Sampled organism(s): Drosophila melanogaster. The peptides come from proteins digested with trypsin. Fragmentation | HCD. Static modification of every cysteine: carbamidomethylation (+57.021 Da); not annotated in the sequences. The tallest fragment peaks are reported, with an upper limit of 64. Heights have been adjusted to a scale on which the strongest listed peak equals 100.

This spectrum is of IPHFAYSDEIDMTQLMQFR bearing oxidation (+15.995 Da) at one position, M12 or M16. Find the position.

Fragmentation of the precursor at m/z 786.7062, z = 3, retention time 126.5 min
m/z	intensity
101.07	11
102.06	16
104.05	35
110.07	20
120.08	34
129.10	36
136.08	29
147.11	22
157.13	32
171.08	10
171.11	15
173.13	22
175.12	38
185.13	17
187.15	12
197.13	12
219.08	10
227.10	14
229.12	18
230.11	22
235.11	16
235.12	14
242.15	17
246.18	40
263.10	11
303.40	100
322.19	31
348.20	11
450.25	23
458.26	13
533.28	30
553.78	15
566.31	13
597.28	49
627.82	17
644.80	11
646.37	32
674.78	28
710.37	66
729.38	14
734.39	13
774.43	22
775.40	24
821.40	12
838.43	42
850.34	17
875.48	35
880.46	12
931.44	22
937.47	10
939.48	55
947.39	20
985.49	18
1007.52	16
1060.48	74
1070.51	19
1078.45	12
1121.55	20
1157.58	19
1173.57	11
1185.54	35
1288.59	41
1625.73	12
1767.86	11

It is on M16, making the peptide IPHFAYSDEIDMTQLM[Oxidation]QFR. Localization to M16 is in line with y(4) at 597.28, y(5) at 710.37 and y(7) at 939.48; localization to M12 is not.

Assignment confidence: 99%
Labelled peaks:
- 101.07: imm Q
- 102.06: imm E
- 104.05: imm M
- 110.07: imm H
- 120.08: imm F
- 136.08: imm Y
- 175.12: y(1)
- 229.12: int(ID)
- 230.11: int(TQ)
- 235.11: int(AY)
- 235.12: int(PH)
- 242.15: int(QL)
- 322.19: y(2)
- 348.20: b(3)
- 450.25: y(3)
- 533.28: y(4)-64
- 566.31: b(5)
- 597.28: y(4)
- 644.80: b(11)^2+
- 646.37: y(5)-64
- 710.37: y(5)
- 729.38: b(6)
- 774.43: y(6)-64
- 821.40: y(6)-17
- 838.43: y(6)
- 875.48: y(7)-64
- 931.44: b(8)
- 939.48: y(7)
- 1060.48: b(9)
- 1070.51: y(8)
- 1121.55: y(9)-64
- 1173.57: b(10)
- 1185.54: y(9)
- 1288.59: b(11)